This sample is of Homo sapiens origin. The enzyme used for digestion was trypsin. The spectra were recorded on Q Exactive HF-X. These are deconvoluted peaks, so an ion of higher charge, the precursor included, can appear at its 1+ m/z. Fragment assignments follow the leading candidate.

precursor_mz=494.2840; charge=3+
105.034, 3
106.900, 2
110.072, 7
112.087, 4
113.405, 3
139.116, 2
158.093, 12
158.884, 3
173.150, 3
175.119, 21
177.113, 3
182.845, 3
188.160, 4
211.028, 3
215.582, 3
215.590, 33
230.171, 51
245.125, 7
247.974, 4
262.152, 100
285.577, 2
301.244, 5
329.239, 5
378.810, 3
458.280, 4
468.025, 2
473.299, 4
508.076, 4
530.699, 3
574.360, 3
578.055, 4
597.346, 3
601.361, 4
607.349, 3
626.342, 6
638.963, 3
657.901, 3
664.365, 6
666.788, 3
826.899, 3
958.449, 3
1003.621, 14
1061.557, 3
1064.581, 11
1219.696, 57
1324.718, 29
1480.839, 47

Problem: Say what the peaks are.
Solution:
112.087	immonium R-NH3
158.093	y1-NH3+
175.119	y1+
230.171	cleaved tag
245.125	y2-NH3+
262.152	y2+
301.244	a1+
329.239	b1+
458.280	b2+
1003.621	b5+
1219.696	b7+
1480.839	precursor+

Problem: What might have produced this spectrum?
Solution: [+229.1629]-VESTK[+229.1629]TDSR
Conf.: 95%

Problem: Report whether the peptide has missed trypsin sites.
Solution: missed=1; after K5.

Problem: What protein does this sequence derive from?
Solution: Peptidyl-prolyl cis-trans isomerase B (PPIB, P23284), residues 182 to 190.

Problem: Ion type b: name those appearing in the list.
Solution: b1, b2, b5 and b7.